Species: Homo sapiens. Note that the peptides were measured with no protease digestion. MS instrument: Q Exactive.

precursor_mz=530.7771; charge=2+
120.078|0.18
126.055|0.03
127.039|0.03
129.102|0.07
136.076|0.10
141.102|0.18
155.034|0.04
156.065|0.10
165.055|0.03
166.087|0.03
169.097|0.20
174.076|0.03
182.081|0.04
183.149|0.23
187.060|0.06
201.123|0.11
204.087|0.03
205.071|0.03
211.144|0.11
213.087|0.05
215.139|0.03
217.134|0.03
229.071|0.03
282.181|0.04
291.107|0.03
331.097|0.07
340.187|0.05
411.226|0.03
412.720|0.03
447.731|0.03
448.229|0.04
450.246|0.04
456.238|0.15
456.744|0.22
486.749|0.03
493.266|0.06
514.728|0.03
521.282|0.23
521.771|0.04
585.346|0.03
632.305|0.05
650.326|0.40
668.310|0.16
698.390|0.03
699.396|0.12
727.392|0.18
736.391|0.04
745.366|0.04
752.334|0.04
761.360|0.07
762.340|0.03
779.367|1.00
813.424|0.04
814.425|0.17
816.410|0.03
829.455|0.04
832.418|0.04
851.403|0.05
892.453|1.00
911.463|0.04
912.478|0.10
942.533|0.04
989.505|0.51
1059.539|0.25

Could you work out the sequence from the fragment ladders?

The precursor at m/z 530.7771, charge 2+, has a neutral mass of 1059.540 Da.

y series, reading in from the C-terminus, initial value water plus a proton (19.018):
y1 166.087: +147.069 = F
y3 450.246: +284.159 = possibly Q + R (order not shown)
y4 521.282: +71.036 = A
y5 650.326: +129.044 = E
y6 779.367: +129.041 = E
y7 892.453: +113.086 = L/I
y8 989.505: +97.052 = P
Subtract the last y ion from the whole peptide (MH+): 71.04 = A

The b series goes from the N-terminus, and its starting value is a proton (1.007):
b2 169.097: +168.090 = possibly A + P (order not shown)
b3 282.181: +113.084 = L/I
b4 411.226: +129.045 = E

These singly charged ions give only part of the sequence: APLEEA(284.159 Da)F. L is written for L/I.

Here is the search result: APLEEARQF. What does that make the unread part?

Gap 284.159 -> RQ (284.160)
Total: 1059.535 Da calculated, 1059.540 Da from the precursor.

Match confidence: 99%
Annotation:
141.102,a2
166.087,y1
169.097,b2
183.149,internal-PL-28
211.144,internal-PL
282.181,b3
340.187,internal-PLE
411.226,b4
450.246,y3
521.282,y4
521.771,precursor-18^2
650.326,y5
761.360,y6-18
762.340,y6-17
779.367,y6
892.453,y7
989.505,y8